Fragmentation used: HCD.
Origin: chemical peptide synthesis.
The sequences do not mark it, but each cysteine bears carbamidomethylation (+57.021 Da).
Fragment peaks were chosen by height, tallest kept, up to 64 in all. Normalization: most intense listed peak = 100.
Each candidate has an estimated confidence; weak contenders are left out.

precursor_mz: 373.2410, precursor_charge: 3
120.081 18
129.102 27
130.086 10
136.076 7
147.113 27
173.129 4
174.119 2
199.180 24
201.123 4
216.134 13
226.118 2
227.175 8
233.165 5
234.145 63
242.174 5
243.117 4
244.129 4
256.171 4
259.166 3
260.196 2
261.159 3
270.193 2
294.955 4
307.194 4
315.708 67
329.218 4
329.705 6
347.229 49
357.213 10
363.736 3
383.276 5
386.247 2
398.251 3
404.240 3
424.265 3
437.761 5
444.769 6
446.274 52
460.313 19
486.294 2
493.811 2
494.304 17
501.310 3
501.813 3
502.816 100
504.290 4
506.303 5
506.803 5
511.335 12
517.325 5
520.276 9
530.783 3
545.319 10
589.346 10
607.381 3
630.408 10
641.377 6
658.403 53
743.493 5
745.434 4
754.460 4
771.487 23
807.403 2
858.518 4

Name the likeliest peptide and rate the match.
1. LLRQFLISK	99%

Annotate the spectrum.
120.081 F immonium | 129.102 y1-18 | 130.086 y1-17 | 147.113 y1 | 173.129 int(IS-28) | 174.119 y3^2 | 199.180 a2 | 201.123 int(IS) | 216.134 y2-18 | 227.175 b2 | 233.165 int(FL-28) | 234.145 y2 | 256.171 b4^2 | 261.159 int(FL) | 270.193 int(LR) | 329.218 y3-18 | 329.705 b5^2 | 347.229 y3 | 383.276 b3 | 386.247 b6^2 | 398.251 int(LRQ) | 437.761 y7-17^2 | 446.274 y7^2 | 460.313 y4 | 493.811 y8-18^2 | 494.304 b4-17 | 502.816 y8^2 | 511.335 b4 | 545.319 int(LRQF) | 607.381 y5 | 630.408 a5 | 641.377 b5-17 | 658.403 b5 | 743.493 a6 | 754.460 b6-17 | 771.487 b6

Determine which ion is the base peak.
m/z 502.816 is identified as y8^2, representing the last 8 residues (LRQFLISK), charge 2+.